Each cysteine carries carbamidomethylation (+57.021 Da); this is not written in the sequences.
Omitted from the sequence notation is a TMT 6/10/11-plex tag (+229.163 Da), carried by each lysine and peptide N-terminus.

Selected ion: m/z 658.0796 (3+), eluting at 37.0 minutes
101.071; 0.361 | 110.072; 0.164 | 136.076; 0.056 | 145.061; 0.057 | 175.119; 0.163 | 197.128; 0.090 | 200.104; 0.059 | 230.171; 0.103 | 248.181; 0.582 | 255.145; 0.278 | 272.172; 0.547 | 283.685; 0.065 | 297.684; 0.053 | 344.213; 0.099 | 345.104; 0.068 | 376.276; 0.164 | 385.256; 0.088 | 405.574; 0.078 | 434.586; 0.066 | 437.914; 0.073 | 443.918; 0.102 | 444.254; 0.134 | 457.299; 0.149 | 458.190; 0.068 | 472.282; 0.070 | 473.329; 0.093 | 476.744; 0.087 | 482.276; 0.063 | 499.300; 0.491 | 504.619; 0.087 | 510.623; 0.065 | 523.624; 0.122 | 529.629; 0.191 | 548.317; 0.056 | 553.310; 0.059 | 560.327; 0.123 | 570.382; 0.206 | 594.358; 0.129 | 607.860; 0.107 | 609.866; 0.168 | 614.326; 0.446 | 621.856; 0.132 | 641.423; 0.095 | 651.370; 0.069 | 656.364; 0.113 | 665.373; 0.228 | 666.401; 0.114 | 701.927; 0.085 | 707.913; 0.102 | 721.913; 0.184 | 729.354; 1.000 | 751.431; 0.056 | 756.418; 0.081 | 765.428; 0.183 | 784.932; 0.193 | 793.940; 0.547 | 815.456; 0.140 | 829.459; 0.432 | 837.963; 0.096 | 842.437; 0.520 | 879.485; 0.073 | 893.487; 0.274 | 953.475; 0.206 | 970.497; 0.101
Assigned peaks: 230.171 (whole tag), 376.276 (y1), 473.329 (y2), 560.327 (b6^2+), 570.382 (y3), 609.866 (b7^2+), 641.423 (y4), 701.927 (b9^2+)
Candidate: KPFSSNVIAPPK [fairly high]
PTMs: only the fixed ones | Calculated monoisotopic mass: 1971.2126 Da | Precursor error: +2.2 ppm | Protein: Cytoplasmic polyadenylation element binding protein 3 (Cpeb3, D4AD99) | Protein positions: 358-369 | Protein's organism: Rattus norvegicus | Observed mass: 1971.217 Da | Residues the ladder does not order: K1-N6

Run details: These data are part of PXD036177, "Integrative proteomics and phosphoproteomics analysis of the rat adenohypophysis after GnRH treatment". The sample originates from Rattus norvegicus. Sample conditions: material: adenohypophysis; multiplexed conditions: negative control and GnRH (gonadorelin) treated. The digesting enzyme was trypsin. MS/MS on Q Exactive HF, fragmentation by HCD.